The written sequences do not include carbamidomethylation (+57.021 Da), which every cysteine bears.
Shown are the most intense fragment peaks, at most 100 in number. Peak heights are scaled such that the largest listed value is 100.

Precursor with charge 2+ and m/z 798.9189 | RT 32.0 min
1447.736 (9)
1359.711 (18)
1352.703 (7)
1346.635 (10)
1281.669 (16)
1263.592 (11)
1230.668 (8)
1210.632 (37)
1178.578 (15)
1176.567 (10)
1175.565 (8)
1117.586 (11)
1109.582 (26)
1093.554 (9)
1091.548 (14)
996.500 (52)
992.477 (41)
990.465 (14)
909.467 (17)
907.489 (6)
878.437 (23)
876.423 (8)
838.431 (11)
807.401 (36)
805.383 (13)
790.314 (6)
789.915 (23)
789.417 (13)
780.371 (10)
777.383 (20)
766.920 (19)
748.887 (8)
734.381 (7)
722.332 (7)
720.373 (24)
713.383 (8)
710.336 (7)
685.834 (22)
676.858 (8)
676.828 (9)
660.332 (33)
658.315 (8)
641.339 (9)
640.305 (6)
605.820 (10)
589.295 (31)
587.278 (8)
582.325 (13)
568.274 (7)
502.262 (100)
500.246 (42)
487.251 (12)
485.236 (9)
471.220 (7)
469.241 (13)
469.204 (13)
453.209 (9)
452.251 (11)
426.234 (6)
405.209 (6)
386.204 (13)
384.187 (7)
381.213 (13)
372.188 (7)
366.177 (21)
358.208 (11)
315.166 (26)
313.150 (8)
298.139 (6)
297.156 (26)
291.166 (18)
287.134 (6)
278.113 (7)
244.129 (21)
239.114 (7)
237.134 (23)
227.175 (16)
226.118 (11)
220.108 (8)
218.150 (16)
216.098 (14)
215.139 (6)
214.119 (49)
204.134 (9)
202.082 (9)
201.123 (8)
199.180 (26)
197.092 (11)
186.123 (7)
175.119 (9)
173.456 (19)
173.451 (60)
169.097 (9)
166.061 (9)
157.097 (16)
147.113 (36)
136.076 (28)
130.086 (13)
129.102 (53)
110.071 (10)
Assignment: GVSAATISAKEEAYAK at M+1
Conf.: fairly high, 90%
Other contenders: n/a
Monoisotopic mass: 1594.8203 Da
Explained intensity: 36%
Backbone bonds with an ion: 13 of 15
Fragment annotation: 129.102 is a2, 130.086 is y1-NH3, 136.076 is imm Y, 147.113 is y1, 157.097 is b2, 201.123 is y2-NH3, 218.150 is y2, 226.118 is b3-H2O, 244.129 is b3, 297.156 is b4-H2O, 315.166 is b4, 358.208 is a5, 381.213 is y3, 386.204 is b5, 452.251 is y4, 469.241 is b6-H2O, 487.251 is b6, 582.325 is b7-H2O, 605.820 is y11(2+), 641.339 is y12(2+), 676.858 is y13(2+), 710.336 is y6, 720.373 is y14(2+), 789.417 is parent-H2O(2+), 789.915 is parent-H2O(2+) M+1, 838.431 is y7, 909.467 is y8, 996.500 is y9, 1109.582 is y10, 1210.632 is y11, 1281.669 is y12, 1352.703 is y13

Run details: Species in the dataset: Sulfurospirillum multivorans and Sulfurospirillum cavolei NBRC 109482. The protease here was trypsin. How were the spectra acquired? On Orbitrap Fusion, using HCD.